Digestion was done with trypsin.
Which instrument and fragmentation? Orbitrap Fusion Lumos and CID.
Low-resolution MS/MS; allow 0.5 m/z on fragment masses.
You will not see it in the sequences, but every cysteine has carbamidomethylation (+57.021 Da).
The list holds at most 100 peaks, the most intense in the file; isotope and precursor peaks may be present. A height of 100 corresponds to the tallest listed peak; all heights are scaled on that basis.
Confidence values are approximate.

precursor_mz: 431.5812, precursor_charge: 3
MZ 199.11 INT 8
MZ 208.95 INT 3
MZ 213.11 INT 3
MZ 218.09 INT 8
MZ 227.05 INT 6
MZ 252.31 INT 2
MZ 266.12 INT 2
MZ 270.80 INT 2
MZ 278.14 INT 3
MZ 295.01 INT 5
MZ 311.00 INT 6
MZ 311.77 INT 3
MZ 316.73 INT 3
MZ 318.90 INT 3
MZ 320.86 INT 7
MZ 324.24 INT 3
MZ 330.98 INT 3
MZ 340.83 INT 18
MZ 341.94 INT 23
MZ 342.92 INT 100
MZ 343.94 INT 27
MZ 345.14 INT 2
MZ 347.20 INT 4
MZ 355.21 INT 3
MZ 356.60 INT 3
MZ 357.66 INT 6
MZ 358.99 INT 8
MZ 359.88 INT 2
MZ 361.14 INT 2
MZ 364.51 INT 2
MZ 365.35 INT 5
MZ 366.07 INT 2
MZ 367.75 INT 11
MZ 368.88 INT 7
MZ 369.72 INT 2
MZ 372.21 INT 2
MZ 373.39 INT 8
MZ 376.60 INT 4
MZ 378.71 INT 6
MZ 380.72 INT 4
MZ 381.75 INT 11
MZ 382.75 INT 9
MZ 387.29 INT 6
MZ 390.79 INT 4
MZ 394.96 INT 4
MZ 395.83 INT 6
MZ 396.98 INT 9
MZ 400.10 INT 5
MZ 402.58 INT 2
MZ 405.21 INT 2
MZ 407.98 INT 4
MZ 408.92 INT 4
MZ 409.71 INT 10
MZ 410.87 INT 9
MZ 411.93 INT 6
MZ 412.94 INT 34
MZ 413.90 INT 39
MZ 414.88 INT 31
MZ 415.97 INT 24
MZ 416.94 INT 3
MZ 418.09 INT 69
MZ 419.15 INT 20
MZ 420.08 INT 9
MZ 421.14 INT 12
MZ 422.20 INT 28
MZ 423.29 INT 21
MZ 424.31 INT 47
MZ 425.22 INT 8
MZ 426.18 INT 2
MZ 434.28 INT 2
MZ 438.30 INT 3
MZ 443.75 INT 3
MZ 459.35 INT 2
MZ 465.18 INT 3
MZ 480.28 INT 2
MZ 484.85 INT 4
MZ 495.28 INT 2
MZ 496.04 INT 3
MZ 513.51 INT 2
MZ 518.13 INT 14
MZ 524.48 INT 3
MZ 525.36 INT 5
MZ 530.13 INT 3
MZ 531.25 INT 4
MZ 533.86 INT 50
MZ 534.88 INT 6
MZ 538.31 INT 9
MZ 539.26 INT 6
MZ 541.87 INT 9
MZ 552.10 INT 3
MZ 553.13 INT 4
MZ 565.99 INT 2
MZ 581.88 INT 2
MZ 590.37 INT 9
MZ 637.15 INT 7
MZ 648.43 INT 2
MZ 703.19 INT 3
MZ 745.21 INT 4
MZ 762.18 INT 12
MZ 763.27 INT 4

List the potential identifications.
LLLHGNNIAEAK
Conf.: 99%

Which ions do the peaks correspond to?
y4 418.09
y10²⁺ 533.86
y11²⁺ 590.37
b2 227.05
b7 762.18
b7²⁺ 381.75
b10²⁺ 538.31
a2 199.11
y4 isotope 419.15
b7 isotope 763.27

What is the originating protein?
L-serine deaminase (PIBRA_LOCUS12612, A0A9P0XJL6, Pieris brassicae), residues 571 to 582; it is shared, with other genes numbering 1.

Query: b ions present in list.
b2, b7 and b10.

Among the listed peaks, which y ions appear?
y4, y10 and y11.

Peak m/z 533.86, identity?
Ion y10²⁺ is the peak at m/z 533.86: the last 10 residues (LHGNNIAEAK), charge 2+.